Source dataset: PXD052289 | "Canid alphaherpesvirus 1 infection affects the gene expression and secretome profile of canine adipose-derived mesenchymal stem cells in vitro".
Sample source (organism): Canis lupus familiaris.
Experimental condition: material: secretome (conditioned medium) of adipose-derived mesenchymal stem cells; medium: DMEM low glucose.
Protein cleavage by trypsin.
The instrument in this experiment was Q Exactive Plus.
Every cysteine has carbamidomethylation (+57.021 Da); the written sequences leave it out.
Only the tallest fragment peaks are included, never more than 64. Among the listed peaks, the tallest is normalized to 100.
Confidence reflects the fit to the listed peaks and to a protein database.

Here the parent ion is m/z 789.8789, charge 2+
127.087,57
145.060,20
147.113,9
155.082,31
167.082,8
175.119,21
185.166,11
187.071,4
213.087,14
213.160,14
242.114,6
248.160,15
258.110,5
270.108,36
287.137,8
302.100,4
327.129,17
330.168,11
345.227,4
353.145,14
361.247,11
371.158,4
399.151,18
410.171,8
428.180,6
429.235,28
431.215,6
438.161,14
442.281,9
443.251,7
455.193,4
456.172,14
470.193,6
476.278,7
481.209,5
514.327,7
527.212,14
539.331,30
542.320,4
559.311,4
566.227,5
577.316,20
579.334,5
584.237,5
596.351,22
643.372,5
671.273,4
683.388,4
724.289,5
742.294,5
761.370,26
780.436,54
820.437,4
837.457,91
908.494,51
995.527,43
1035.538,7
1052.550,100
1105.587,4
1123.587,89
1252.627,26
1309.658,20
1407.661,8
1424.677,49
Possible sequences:
* GPN[Deamidated]GEAGSAGPSGPPGLR	99%
Theoretical neutral mass: 1577.7434 Da
Precursor mass error: -0.1 ppm
Bond coverage: 16 of 17
Protein match: Collagen alpha-2(I) chain (COL1A2, O46392)
Location: 382-399
Peak identities:
127.087,57 <a(2)>
145.060,20 <internal-GS>
147.113,9 <?>
155.082,31 <b(2)>
167.082,8 <?>
175.119,21 <y(1)>
185.166,11 <?>
187.071,4 <internal-GE>
213.087,14 <internal-PN[Deamidated]>
213.160,14 <?>
242.114,6 <a(3)>
248.160,15 <?>
258.110,5 <internal-GEA>
270.108,36 <b(3)>
287.137,8 <internal-AGSA>
302.100,4 <internal-N[Deamidated]GE>
327.129,17 <b(4)>
330.168,11 <?>
345.227,4 <y(3)>
353.145,14 <?>
361.247,11 <?>
371.158,4 <?>
399.151,18 <internal-PN[Deamidated]GE>
410.171,8 <?>
428.180,6 <a(5)>
429.235,28 <?>
431.215,6 <?>
438.161,14 <b(5)-18>
442.281,9 <y(4)>
443.251,7 <?>
455.193,4 <?>
456.172,14 <b(5)>
470.193,6 <?>
476.278,7 <?>
481.209,5 <?>
514.327,7 <?>
527.212,14 <b(6)>
539.331,30 <y(5)>
542.320,4 <?>
559.311,4 <?>
566.227,5 <b(7)-18>
577.316,20 <?>
579.334,5 <?>
584.237,5 <b(7)>
596.351,22 <y(6)>
643.372,5 <?>
671.273,4 <?>
683.388,4 <y(7)>
724.289,5 <b(9)-18>
742.294,5 <b(9)>
761.370,26 <y(17)^2>
780.436,54 <y(8)>
820.437,4 <y(9)-17>
837.457,91 <y(9)>
908.494,51 <y(10)>
995.527,43 <y(11)>
1035.538,7 <?>
1052.550,100 <y(12)>
1105.587,4 <y(13)-18>
1123.587,89 <y(13)>
1252.627,26 <y(14)>
1309.658,20 <y(15)>
1407.661,8 <y(16)-17>
1424.677,49 <y(16)>